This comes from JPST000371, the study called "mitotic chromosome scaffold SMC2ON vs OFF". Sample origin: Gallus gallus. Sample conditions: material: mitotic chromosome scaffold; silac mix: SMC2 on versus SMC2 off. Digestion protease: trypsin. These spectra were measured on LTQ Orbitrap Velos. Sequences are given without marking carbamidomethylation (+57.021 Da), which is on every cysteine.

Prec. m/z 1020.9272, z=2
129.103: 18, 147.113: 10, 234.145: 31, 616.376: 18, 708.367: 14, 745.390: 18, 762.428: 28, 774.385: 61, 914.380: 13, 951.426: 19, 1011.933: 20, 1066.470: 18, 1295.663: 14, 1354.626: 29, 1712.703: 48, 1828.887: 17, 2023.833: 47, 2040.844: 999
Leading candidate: VNDTDTDVDDREESSESK (90%)
Modifications: none
Elemental formula: C78H125N23O41
Mass error: -0.2 ppm
Share of listed intensity explained: 83%
Bond coverage: 6 of 17
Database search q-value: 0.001
Taxon: Gallus gallus
Labelled peaks: y(1)+ = 147.113, y(2)+ = 234.145, y(8)+ = 951.426, y(9)+ = 1066.470, y(15)+ = 1712.703, y(16)++ = 914.380, y(1)-H2O+ = 129.103, parent-H2O++ = 1011.933, parent+ = 2040.844